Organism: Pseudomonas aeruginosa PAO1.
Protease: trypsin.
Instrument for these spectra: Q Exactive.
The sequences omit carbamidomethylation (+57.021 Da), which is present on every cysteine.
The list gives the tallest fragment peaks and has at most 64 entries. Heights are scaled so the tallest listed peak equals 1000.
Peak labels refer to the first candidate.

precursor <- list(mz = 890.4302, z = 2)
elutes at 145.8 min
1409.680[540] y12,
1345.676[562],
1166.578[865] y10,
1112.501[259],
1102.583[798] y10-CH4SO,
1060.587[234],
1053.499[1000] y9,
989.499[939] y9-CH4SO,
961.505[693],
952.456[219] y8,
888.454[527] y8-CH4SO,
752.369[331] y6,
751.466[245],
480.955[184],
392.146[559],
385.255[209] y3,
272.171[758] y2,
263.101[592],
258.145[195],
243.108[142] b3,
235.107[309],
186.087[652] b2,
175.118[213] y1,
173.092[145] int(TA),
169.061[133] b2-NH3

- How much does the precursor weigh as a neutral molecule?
  It is 1778.846 Da, since (m/z − 1.00728) × 2 gives that value.

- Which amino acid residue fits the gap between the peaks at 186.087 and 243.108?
  The step is 57.021; glycine (G) has residue mass 57.021 and matches it.

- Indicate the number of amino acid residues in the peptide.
  Length: 16 residues.

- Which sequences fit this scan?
  GQGQGWLTAEYGM[Oxidation]LPR [very strong, 99%]

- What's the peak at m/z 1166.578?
  Identity of m/z 1166.578: y10 - the last 10 residues (LTAEYGMLPR), charge 1+.